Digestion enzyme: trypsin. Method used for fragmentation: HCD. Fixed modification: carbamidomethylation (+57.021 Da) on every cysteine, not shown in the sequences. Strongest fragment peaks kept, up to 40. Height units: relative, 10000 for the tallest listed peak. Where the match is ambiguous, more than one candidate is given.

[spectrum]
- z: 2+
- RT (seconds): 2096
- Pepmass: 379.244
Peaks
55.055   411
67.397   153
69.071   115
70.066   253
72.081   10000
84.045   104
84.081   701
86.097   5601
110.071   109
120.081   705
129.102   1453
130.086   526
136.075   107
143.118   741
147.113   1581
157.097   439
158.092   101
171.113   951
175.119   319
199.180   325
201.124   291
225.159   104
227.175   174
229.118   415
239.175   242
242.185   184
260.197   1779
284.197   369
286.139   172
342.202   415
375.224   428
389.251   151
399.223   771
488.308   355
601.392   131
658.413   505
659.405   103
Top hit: VGLLDIK [0.99]
PTMs: none | Molecular formula: C35H64N8O10 | Intensity explained: 90% | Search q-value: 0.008 | Order not fixed by the main ion series: none
Fragment ions: imm(V) (72.081) | imm(K-NH3) (84.081) | imm(L/I) (86.097) | a2 (129.102) | y1-NH3 (130.086) | internal-GL-CO (143.118) | y1 (147.113) | b2 (157.097) | internal-GL (171.113) | internal-LL-CO (199.180) | internal-LD-CO (201.124) | internal-LL (227.175) | internal-LD (229.118) | a3 (242.185) | y2 (260.197) | internal-GLL (284.197) | internal-LLD (342.202) | y3 (375.224) | internal-GLLD (399.223) | y4 (488.308) | y5 (601.392) | y6 (658.413)